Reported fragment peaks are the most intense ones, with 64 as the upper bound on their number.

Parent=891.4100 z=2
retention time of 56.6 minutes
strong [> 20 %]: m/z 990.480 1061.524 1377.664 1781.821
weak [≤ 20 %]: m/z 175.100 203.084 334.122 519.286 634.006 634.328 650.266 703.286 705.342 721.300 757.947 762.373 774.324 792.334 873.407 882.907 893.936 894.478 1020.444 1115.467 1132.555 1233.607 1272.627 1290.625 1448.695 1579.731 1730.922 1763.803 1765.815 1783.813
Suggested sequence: AMMASGTAAVEGADGSSLR
Certainty: 99%
PTMs: none
Calculated monoisotopic mass: 1780.8084 Da
Precursor mass error: -1.6 ppm
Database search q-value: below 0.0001
Order taken from the database: A1-M2, V10-E11, A13-D14, G15-R19
Peak annotations: y5 = 519.286 | y7 +AD = 705.342 | y8 +G = 762.373 | y10 +VE = 990.480 | y11 +A = 1061.524 | y12 +A = 1132.555 | y13 +T = 1233.607 | y14 +G = 1290.625 | y15 +S = 1377.664 | y16 +A = 1448.695 | y17 +M = 1579.731 | b2 +AM = 203.084 | b3 +M = 334.122 | b7 = 650.266 | b8 +A = 721.300 | b9 +A = 792.334 | b11 +VE = 1020.444 | y14-H2O = 1272.627 | b8-H2O = 703.286 | b9-H2O = 774.324 | precursor-NH3 2+ = 882.907 | precursor = 1781.821

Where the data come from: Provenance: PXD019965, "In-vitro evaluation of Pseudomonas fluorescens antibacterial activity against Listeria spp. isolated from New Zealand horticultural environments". Species sampled: Pseudomonas fluorescens. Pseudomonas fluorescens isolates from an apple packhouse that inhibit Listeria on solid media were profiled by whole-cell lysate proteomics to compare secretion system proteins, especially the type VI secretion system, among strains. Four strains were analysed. Conditions of this sample: material: cells; medium: BHI broth; time: 24 h growth; extract: whole-cell lysate, tryptic digest. Proteins were proteolysed with trypsin. MS/MS acquired on TripleTOF 6600.